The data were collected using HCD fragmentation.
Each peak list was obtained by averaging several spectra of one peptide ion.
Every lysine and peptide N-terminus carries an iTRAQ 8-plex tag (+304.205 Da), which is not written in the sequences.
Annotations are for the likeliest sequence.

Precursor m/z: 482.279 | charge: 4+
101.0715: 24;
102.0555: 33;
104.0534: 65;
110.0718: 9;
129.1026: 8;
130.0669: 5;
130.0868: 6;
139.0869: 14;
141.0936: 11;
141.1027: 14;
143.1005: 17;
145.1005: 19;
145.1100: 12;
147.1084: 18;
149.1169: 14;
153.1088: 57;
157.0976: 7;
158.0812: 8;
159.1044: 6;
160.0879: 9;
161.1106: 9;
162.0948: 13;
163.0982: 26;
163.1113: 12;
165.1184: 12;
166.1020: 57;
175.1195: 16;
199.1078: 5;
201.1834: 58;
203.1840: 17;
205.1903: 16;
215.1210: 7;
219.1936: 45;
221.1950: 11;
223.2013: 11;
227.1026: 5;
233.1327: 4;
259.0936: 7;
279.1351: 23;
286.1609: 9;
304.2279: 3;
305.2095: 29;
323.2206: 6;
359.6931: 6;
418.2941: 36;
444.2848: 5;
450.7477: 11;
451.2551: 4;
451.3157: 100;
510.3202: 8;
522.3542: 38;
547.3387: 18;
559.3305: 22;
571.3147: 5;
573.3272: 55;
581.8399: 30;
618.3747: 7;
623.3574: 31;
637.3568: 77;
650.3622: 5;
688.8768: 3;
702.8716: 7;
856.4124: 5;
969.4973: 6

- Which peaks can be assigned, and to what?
  451.3157 is y1 +K, 522.3542 is y2 +A, 418.2941 is b1 +L, 547.3387 is b2 +E, 618.3747 is b3 +A, 444.2848 is b5(2+) +LR, 573.3272 is b7(2+) +EE, 637.3568 is b8(2+) +Q, 702.8716 is b9(2+) +M, 101.0715 is imm. Q, 102.0555 is imm. E, 104.0534 is imm. M, 305.2095 is whole tag

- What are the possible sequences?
  LEALREEQMAK 99%

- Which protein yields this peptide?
  Glutamate--tRNA ligase (gltX, P04805), residues 105 to 115.